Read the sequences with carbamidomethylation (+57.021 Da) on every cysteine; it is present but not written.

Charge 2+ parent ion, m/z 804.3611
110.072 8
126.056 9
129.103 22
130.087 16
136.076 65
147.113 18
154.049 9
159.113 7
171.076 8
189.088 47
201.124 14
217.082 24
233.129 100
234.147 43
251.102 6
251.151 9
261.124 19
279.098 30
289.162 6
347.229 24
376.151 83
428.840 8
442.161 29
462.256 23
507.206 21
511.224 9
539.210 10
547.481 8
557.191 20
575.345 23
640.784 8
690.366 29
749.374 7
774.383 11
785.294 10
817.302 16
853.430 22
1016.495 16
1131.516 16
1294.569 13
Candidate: SEPYDYYDIDISK
Estimated confidence: near certain
Other contenders: none close
PTMs: none; Chemical formula: C73H102N14O27; Calculated mass: 1606.7039 Da; Precursor mass error: +2.3 ppm; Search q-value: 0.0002; Neutral mass: 1606.708 Da; Order taken from the database: S1-E2, P3-Y4
Peak labels: y1 +K 147.113, y2 +S 234.147, y3 +I 347.229, y4 +D 462.256, y5 +I 575.345, y6 +D 690.366, y7 +Y 853.430, y8 +Y 1016.495, y9 +D 1131.516, b2 +SE 217.082, y1-H2O 129.103, y1-NH3 130.087, a2 189.088, internal-IS 201.124, internal-PY-CO 233.129, internal-YD-CO 251.102, internal-PY 261.124, internal-YD 279.098, internal-PYD 376.151, internal-YDY 442.161, internal-YDID 507.206, internal-DYYD 557.191, internal-PYDYYD 817.302, Y immonium 136.076

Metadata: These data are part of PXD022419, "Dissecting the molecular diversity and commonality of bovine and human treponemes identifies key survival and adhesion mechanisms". Proteolytic enzyme: trypsin. MS used: Q Exactive.